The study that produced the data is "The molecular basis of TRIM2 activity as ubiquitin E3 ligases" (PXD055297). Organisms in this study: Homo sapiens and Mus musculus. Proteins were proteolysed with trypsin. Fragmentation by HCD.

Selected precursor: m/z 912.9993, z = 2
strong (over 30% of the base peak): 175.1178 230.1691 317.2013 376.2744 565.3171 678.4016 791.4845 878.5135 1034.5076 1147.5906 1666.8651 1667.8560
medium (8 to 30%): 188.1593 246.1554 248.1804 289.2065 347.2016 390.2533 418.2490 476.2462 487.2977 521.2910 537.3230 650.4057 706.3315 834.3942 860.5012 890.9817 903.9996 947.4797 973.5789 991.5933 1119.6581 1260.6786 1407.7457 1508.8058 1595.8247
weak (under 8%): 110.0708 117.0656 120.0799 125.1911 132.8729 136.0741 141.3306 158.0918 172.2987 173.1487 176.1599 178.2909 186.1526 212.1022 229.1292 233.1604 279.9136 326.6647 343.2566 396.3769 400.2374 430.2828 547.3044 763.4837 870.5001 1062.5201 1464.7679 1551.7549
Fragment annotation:
mz,ion
175.1178,y_1 +R
246.1554,y_2 +A
347.2016,y_3 +T
476.2462,y_4 +E
706.3315,y_6 +TE
834.3942,y_7 +Q
947.4797,y_8 +L
1034.5076,y_9 +S
1147.5906,y_10 +L
1260.6786,y_11 +L
1407.7457,y_12 +F
1508.8058,y_13 +T
317.2013,b_1 +[+229.1629]-S
418.2490,b_2 +T
565.3171,b_3 +F
678.4016,b_4 +L
791.4845,b_5 +L
878.5135,b_6 +S
991.5933,b_7 +L
1119.6581,b_8 +Q
158.0918,y_1-NH3
229.1292,y_2-NH3
400.2374,b_2-H2O
547.3044,b_3-H2O
860.5012,b_6-H2O
289.2065,a_1
390.2533,a_2
537.3230,a_3
650.4057,a_4
903.9996,precursor-H2O(2+)
120.0799,immonium F
230.1691,whole tag
Hits: {"[+229.1629]-STFLLSLQTEETAR": "firm"}
Formula: C77[13C]4H134N19[15N]O27
Calculated monoisotopic mass: 1823.9832 Da
Precursor mass error: +0.5 ppm
Cleavages seen: 12 of 13
Residues whose order the peaks leave open: T9-E10